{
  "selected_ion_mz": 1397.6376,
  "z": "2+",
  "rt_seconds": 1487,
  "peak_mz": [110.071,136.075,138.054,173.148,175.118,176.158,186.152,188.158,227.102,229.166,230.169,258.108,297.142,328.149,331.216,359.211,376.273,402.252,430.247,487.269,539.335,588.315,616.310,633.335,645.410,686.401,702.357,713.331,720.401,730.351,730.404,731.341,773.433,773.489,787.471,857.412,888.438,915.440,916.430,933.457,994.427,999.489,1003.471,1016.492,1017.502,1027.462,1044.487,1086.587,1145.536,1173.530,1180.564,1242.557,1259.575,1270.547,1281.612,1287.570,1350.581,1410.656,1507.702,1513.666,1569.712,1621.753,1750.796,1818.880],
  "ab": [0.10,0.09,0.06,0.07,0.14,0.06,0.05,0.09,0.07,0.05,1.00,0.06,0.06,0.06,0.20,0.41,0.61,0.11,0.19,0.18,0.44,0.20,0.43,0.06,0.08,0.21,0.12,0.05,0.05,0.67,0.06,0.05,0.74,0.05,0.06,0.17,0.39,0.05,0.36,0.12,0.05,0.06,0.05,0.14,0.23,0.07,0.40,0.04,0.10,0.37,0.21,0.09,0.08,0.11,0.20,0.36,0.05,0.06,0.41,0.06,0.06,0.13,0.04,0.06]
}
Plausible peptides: {"[TMT6plex]-EAGENWQENPETYEDSFYK[TMT6plex]": "near certain"}
Modifications: a TMT 6/10/11-plex tag on the N-terminus and a TMT 6/10/11-plex tag on K19
Molecular formula: C119[13C]8H178N26[15N]2O43
Calculated monoisotopic mass: 2793.2812 Da
Precursor mass error: -7.3 ppm
Matched intensity: 84%
Bonds covered: 17 of 18
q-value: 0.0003
Interpreted peaks:
  230.17 intact tag
  773.43 y4
  730.35 b5
  376.27 y1
  539.34 y2
  616.31 b4
  1507.70 y10
  359.21 b1
  1044.49 b7
  888.44 a6
  1173.53 b8
  916.43 b6
  1287.57 b9
  1017.50 y6
  686.40 y3
  1180.56 y7
  1281.61 y8
  331.22 a1
  588.32 a4
  430.25 b2
  487.27 b3
  1016.49 a7
  1621.75 y11
  702.36 a5
  402.25 a2
  1270.55 b9-NH3
  1145.54 a8
  136.08 imm Y
  1259.58 a9
  1027.46 b7-NH3
  227.10 internal PE
  258.11 internal QE
  999.49 y6-H2O
  328.15 internal PET
  1410.66 y9
  1513.67 b11
  713.33 b5-NH3
  1750.80 y12

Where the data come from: The sample was digested using trypsin. MS/MS fragmentation: HCD.